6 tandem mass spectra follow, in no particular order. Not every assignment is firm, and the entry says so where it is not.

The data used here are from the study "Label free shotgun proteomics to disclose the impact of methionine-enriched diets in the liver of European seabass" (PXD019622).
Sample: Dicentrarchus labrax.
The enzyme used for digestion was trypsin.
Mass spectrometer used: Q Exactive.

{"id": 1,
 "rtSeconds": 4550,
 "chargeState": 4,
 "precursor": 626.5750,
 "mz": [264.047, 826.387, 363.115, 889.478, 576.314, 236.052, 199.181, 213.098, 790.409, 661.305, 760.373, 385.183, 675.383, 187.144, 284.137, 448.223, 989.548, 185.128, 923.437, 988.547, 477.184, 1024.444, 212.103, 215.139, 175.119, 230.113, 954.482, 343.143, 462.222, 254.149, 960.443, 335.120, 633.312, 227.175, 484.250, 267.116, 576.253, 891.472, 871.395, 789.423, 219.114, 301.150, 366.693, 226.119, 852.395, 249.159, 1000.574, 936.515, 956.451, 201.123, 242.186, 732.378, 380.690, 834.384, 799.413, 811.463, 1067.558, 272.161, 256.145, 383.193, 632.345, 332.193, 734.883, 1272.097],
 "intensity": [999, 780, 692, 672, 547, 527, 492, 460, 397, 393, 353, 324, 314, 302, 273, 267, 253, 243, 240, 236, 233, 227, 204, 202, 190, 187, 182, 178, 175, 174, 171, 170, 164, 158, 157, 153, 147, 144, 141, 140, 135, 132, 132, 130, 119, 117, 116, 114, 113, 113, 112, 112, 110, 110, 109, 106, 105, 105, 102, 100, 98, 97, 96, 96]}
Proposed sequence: ALSDHHVYLEGTLLKPNMVTAGH
Confidence: 0.99
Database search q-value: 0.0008
Specificity: one end was not made by the enzyme
Annotation:
* 185.128 = b2+
* 212.103 = int TAG-H2O
* 213.098 = y2+
* 230.113 = int TAG
* 254.149 = b3-H2O+
* 272.161 = b3+
* 284.137 = y3+
* 343.143 = int PNM
* 380.690 = b7++
* 385.183 = y4+
* 462.222 = b8++
* 477.184 = int SDHH
* 484.250 = y5+
* 632.345 = y12-H2O++
* 633.312 = a6+
* 661.305 = b6+
* 732.378 = a7+
* 760.373 = b7+
* 826.387 = y8+
* 923.437 = b8+
* 954.482 = y9+
* 1067.558 = y10+

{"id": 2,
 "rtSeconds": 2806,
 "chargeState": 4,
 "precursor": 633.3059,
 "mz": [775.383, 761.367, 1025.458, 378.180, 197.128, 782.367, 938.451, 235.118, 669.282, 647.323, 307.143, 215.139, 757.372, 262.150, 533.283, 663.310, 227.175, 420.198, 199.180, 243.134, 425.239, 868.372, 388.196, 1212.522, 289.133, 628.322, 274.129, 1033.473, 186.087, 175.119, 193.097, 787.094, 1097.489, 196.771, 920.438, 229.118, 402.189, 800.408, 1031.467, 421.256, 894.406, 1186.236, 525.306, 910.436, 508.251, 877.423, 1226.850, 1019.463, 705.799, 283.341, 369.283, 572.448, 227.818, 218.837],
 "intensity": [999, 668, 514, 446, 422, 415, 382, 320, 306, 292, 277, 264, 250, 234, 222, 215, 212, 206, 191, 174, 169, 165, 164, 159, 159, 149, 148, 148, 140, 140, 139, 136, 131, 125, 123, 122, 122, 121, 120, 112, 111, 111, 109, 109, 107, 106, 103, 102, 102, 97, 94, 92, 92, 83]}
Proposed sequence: HPGQINAGYAPVLDC[Carbamidomethyl]HTAHIAC[Carbamidomethyl]K
Confidence: 0.99
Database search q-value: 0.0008
Specificity: one end was not made by the enzyme
Annotation:
* 186.087 = int GQ
* 197.128 = int PV
* 229.118 = int LD
* 235.118 = b2+
* 274.129 = b3-H2O+
* 289.133 = y2-H2O+
* 307.143 = y2+
* 378.180 = y3+
* 388.196 = b8++
* 402.189 = b4-H2O+
* 420.198 = b4+
* 425.239 = int PVLD
* 533.283 = b5+
* 628.322 = y5+
* 647.323 = b6+
* 663.310 = y11++
* 757.372 = b8-H2O+
* 761.367 = y13++
* 775.383 = b8+
* 800.408 = y7+
* 920.438 = b9-H2O+
* 938.451 = b9+
* 1097.489 = y9+
* 1212.522 = y10+

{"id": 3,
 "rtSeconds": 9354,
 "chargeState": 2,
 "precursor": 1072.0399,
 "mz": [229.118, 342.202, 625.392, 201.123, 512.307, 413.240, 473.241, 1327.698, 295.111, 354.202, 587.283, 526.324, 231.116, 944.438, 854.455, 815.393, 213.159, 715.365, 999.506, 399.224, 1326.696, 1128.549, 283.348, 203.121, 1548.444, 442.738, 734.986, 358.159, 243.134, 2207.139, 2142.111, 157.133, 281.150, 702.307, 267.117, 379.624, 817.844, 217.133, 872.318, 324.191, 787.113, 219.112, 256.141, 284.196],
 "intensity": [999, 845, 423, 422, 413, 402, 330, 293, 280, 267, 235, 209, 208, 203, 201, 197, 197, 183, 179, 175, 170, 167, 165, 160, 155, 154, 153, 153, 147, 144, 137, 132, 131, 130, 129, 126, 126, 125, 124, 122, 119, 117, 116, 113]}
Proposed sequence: VEIVAINDPFIDLEYMVY
Confidence: 0.90
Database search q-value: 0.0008
Specificity: one end was not made by the enzyme
Annotation:
* 201.123 = a2+
* 229.118 = b2+
* 281.150 = y2+
* 284.196 = int IVA
* 324.191 = b3-H2O+
* 342.202 = b3+
* 358.159 = int DLE
* 413.240 = int EIVA
* 473.241 = int DPFI
* 512.307 = b5+
* 625.392 = b6+
* 715.365 = int PFIDLE
* 854.455 = b8+
* 1326.696 = b12+

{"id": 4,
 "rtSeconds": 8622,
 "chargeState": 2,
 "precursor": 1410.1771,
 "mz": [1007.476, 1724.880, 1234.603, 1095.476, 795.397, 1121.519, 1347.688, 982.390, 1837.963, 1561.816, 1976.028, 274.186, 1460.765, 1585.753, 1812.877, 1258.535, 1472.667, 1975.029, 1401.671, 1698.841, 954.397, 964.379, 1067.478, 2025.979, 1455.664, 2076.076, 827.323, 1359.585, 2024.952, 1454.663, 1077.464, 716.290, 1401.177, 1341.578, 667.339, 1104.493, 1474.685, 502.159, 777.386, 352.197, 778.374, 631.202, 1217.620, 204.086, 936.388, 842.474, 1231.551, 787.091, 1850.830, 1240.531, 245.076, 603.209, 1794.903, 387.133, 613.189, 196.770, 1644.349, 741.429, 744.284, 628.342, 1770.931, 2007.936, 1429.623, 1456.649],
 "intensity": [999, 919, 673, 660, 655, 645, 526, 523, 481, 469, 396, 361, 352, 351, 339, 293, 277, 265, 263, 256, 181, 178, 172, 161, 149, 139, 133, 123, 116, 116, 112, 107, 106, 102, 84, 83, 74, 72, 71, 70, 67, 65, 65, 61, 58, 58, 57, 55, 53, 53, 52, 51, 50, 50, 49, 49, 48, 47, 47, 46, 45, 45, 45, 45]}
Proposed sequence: C[Pyro-carbamidomethyl]KDDELTHLYTLILNPDQTYEVR
Confidence: 0.70
Annotation:
* 245.076 = int DE
* 274.186 = y2+
* 352.197 = int LTH
* 387.133 = b3+
* 502.159 = b4+
* 603.209 = a5+
* 613.189 = b5-H2O+
* 631.202 = b5+
* 667.339 = y5+
* 716.290 = a6+
* 744.284 = b6+
* 777.386 = y6-H2O+
* 778.374 = y6-NH3+
* 795.397 = y6+
* 827.323 = b7-H2O+
* 954.397 = a8+
* 964.379 = b8-H2O+
* 982.390 = b8+
* 1007.476 = y8+
* 1067.478 = a9+
* 1077.464 = b9-H2O+
* 1095.476 = b9+
* 1104.493 = y9-NH3+
* 1121.519 = y9+
* 1234.603 = y10+
* 1240.531 = b10-H2O+
* 1258.535 = b10+
* 1341.578 = b11-H2O+
* 1347.688 = y11+
* 1359.585 = b11+
* 1401.177 = prec-H2O++
* 1401.671 = prec-NH3++
* 1454.663 = b12-H2O+
* 1455.664 = b12-H2O+ iso1
* 1460.765 = y12+
* 1472.667 = b12+
* 1561.816 = y13+
* 1585.753 = b13+
* 1698.841 = b14+
* 1724.880 = y14+
* 1812.877 = b15+
* 1837.963 = y15+
* 1975.029 = y16+
* 1976.028 = y16+ iso1
* 2007.936 = b17-NH3+
* 2024.952 = b17+
* 2076.076 = y17+

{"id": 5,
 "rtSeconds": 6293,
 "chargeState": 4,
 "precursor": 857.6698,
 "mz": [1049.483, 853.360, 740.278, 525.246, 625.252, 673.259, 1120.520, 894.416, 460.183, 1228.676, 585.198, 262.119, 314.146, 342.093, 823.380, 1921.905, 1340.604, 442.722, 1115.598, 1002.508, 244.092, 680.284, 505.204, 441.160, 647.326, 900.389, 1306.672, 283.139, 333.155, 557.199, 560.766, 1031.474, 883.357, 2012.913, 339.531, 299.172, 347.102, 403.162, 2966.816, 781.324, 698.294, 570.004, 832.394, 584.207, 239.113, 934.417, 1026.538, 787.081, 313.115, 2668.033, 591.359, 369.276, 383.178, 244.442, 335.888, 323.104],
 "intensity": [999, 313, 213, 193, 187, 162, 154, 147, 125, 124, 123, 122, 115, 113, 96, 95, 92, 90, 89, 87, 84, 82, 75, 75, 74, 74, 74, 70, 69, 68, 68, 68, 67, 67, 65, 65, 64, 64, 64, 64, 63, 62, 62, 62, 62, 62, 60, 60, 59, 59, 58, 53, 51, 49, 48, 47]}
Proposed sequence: GADNFNAQVIILNHPGQINAGYAPVLDC[Carbamidomethyl]HTAH
Confidence: 0.90
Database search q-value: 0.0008
Specificity: one end was not made by the enzyme
Annotation:
* 239.113 = int HT
* 244.092 = b3+
* 262.119 = int NF
* 283.139 = int PGQ
* 299.172 = int AQV
* 314.146 = int NAQ
* 333.155 = int FNA
* 505.204 = b5+
* 525.246 = y9++
* 560.766 = y10++
* 625.252 = y5+
* 673.259 = b7-NH3+
* 740.278 = y6+
* 853.360 = y7+
* 900.389 = b9-NH3+
* 934.417 = y8-H2O+
* 1031.474 = y9-H2O+
* 1049.483 = y9+
* 1120.520 = y10+
* 1340.604 = y12+

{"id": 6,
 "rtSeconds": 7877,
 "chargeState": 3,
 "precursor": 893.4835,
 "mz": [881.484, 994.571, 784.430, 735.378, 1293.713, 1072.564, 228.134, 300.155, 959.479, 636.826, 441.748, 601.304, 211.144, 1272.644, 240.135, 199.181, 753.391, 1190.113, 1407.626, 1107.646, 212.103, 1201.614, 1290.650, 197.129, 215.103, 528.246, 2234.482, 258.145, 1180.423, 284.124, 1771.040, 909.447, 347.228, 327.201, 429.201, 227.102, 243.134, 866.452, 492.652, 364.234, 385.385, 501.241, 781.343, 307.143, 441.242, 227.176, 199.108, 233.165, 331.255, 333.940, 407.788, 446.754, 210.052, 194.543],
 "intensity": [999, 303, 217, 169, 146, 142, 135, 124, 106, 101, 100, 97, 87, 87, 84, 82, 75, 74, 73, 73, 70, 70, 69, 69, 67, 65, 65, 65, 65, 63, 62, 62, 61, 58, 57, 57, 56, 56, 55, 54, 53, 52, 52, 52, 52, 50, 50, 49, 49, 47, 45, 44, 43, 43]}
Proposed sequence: KEGNASGTTLLEALDAILPPARPTDK
Confidence: 0.90
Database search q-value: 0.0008
Annotation:
* 199.108 = int PT
* 199.181 = int LL-CO
* 211.144 = int LP
* 227.176 = int LL
* 240.135 = b2-H2O+
* 243.134 = int LE
* 258.145 = b2+
* 300.155 = int ALD
* 429.201 = int EALD
* 441.242 = y8++
* 601.304 = b12++
* 636.826 = b13++
* 784.430 = y7+
* 881.484 = y8+
* 959.479 = b10+
* 994.571 = y9+
* 1072.564 = b11+
* 1107.646 = y10+
* 1201.614 = b12+
* 1272.644 = b13+
* 1293.713 = y12+